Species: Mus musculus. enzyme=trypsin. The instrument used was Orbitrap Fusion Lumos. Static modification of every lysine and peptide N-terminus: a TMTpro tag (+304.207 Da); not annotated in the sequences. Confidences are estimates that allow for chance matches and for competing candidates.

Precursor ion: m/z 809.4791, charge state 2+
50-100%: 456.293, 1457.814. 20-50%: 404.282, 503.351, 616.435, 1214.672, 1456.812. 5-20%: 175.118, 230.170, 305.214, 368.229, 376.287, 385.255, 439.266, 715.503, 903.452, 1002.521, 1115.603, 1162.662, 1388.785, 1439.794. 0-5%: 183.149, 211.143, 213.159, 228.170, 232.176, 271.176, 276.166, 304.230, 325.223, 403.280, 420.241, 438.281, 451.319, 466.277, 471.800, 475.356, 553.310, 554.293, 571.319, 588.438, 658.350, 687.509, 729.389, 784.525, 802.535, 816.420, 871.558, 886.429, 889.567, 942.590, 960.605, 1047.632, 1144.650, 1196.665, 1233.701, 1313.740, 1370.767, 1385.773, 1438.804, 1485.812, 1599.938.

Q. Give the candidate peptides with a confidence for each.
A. VVLVSSASDAPLR
Conf.: almost certain, 99%

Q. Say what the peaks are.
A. 175.118 = y1 +R, 385.255 = y3 +PL, 456.293 = y4 +A, 571.319 = y5 +D, 658.350 = y6 +S, 729.389 = y7 +A, 816.420 = y8 +S, 903.452 = y9 +S, 1002.521 = y10 +V, 1115.603 = y11 +L, 1214.672 = y12 +V, 404.282 = b1 +V, 503.351 = b2 +V, 616.435 = b3 +L, 715.503 = b4 +V, 802.535 = b5 +S, 889.567 = b6 +S, 960.605 = b7 +A, 1047.632 = b8 +S, 1162.662 = b9 +D, 1233.701 = b10 +A, 271.176 = y2-NH3, 368.229 = y3-NH3, 438.281 = y4-H2O, 439.266 = y4-NH3, 553.310 = y5-H2O, 554.293 = y5-NH3, 886.429 = y9-NH3, 1196.665 = y12-H2O, 784.525 = b5-H2O, 871.558 = b6-H2O, 942.590 = b7-H2O, 1144.650 = b9-H2O, 376.287 = a1, 475.356 = a2, 588.438 = a3, 687.509 = a4, 183.149 = internal-PL-CO, 211.143 = internal-PL, 213.159 = internal-VL, 305.214 = intact tag

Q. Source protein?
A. Utrophin (Utrn, E9Q6R7), residues 2206 to 2218.